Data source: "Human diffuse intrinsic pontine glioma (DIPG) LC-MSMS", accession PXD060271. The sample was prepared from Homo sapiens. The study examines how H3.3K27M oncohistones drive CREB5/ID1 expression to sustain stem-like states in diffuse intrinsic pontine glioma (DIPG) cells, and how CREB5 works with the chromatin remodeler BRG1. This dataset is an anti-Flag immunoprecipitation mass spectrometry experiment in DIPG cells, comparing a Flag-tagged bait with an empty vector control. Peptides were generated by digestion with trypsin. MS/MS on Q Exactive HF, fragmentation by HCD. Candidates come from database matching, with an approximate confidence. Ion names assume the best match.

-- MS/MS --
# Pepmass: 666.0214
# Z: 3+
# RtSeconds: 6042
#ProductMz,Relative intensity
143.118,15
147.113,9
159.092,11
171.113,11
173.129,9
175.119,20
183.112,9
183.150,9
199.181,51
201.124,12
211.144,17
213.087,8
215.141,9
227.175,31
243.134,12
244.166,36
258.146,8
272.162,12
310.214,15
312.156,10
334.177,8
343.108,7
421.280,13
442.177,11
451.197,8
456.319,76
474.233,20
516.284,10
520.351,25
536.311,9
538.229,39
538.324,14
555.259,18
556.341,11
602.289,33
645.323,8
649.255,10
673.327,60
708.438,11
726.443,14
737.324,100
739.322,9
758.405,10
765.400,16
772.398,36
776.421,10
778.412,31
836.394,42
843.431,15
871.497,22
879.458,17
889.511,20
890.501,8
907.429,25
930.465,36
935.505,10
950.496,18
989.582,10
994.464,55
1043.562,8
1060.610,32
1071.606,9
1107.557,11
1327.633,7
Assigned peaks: 175.119 [y1 +R] | 451.197 [y3 +M(ox)E] | 538.229 [y4 +S] | 737.324 [y6 +AQ] | 836.394 [y7 +V] | 907.429 [y8 +A] | 994.464 [y9 +S] | 1107.557 [y10 +I] | 1327.633 [y12 +GY] | 227.175 [b2 +LL] | 726.443 [b7] | 889.511 [b8 +Y] | 474.233 [y4-64] | 602.289 [y5-64] | 649.255 [y5-17] | 673.327 [y6-64] | 772.398 [y7-64] | 843.431 [y8-64] | 930.465 [y9-64] | 538.324 [b5-18] | 871.497 [b8-18] | 1071.606 [b10-18] | 199.181 [a2] | 258.146 [internal-SAV] | 272.162 [internal-ISA] | 334.177 [internal-LGY]
Putative peptide: LLETVLGYISAVAQSM(ox)ER
Estimated confidence: 0.99
Mods: oxidation on M16
Calculated monoisotopic mass: 1995.0347 Da
Mass error: +3.8 ppm
Share of listed intensity explained: 55%
Bonds covered: 11 of 17
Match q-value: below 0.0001
Organism: Homo sapiens
Neutral mass: 1995.042 Da
Order not fixed by the main ion series: E3-L6, A13-Q14, M16-E17